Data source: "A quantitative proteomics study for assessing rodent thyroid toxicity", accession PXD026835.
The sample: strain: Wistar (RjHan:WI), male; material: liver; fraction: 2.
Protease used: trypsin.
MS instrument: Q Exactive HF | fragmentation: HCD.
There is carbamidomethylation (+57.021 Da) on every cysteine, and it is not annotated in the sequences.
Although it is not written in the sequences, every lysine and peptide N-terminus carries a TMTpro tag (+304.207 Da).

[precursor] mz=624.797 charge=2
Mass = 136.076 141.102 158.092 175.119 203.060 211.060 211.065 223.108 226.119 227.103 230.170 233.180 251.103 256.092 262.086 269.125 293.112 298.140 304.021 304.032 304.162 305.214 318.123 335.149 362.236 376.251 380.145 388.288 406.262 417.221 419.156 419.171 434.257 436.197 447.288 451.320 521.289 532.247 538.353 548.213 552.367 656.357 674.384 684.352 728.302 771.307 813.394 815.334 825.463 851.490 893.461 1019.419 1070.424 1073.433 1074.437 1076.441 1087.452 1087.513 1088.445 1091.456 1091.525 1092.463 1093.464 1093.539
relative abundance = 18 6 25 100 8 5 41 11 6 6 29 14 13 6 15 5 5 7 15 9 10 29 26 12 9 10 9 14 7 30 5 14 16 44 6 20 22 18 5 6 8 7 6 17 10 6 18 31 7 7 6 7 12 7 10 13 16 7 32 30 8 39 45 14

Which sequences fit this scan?
ESYETCR, 0.99

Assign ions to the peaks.
y1 175.119 | y2 335.149 | y3 436.197 | y5 728.302 | y6 815.334 | b1 434.257 | b2 521.289 | b3 684.352 | b4 813.394 | y1-NH3 158.092 | y2-NH3 318.123 | y3-NH3 419.171 | y4-NH3 548.213 | a1 406.262 | a3 656.357 | internal SYE 380.145 | Imm-Y 136.076 | tag ion 305.214

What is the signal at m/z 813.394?
The ion at m/z 813.394 is b4, corresponding to the first 4 residues (ESYE), charge 1+.